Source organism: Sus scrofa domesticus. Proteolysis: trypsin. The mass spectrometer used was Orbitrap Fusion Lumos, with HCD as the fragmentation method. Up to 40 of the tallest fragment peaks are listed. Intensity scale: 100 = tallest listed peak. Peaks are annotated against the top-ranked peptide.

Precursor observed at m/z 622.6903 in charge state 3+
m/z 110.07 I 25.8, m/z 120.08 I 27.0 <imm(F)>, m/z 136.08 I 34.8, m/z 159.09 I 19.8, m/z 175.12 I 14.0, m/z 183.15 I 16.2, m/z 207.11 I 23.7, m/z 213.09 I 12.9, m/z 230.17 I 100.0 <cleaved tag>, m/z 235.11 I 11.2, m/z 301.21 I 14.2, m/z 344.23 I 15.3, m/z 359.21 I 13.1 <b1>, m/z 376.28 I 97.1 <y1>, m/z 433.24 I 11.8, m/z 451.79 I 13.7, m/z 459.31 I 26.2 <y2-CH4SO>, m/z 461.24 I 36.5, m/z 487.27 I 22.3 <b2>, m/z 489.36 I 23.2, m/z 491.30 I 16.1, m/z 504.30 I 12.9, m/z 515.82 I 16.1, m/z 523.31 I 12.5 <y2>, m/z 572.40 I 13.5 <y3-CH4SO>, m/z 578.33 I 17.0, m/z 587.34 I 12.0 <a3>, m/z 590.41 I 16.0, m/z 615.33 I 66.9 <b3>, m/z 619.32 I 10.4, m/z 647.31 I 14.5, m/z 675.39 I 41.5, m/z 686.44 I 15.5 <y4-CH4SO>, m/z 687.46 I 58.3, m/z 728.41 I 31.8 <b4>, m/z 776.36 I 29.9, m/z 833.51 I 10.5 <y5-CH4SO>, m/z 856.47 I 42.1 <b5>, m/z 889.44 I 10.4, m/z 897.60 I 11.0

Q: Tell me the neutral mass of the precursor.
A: The value is 1865.049 Da, the product of (m/z − 1.00728) and 3.

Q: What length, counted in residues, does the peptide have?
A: Peptide length = 11 residues.

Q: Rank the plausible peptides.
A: [+229.1629]-EQQLQIFNLM[+15.9949]K[+229.1629] (confident)

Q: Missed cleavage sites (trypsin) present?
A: No, none.

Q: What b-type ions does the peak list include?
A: b1, b2, b3, b4 and b5.

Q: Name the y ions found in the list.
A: y1 and y2.